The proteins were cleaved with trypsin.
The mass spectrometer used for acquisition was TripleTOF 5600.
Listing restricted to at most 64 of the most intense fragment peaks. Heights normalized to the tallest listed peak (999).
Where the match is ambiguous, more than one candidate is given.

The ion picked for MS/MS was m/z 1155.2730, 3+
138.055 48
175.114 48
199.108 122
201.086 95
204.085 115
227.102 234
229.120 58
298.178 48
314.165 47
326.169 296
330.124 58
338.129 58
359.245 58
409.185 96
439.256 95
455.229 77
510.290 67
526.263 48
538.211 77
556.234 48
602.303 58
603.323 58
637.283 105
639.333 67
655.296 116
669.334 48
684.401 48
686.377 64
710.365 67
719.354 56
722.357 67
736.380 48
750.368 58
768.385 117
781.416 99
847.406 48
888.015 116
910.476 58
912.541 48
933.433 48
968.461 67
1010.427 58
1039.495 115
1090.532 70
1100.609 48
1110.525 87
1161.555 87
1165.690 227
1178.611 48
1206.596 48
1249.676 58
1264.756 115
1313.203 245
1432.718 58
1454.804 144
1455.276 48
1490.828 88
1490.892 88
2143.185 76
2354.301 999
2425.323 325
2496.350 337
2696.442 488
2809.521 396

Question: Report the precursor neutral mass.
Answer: The m/z less the proton mass (1.00728), all multiplied by 3, is 3462.797 Da.

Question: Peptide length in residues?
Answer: 34 residues long.

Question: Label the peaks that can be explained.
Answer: 359.25 (y3); 686.38 (y6); 912.54 (y8); 1165.69 (y11); 1264.76 (y12); 888.02 (y16^2); 2143.19 (y20); 1100.61 (y21^2); 2354.30 (y23); 2425.32 (y24); 2496.35 (y25); 1313.20 (y26^2); 2696.44 (y27); 2809.52 (y28); 1454.80 (y29^2); 201.09 (b2); 330.12 (b3); 556.23 (b5); 655.30 (b6); 768.39 (b7); 968.46 (b9); 1039.50 (b10); 1110.53 (b11); 538.21 (b5-H2O); 637.28 (b6-H2O); 750.37 (b7-H2O); 199.11 (int PT); 227.10 (int EP); 229.12 (int EV); 326.17 (int PEV); 439.26 (int PEVL); 510.29 (int PEVLA); 639.33 (int PEVLAE)

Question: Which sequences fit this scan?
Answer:
#1 EAEPEVLAEAAPGGPAAERQPEVPGVILPTEALR, probability 0.99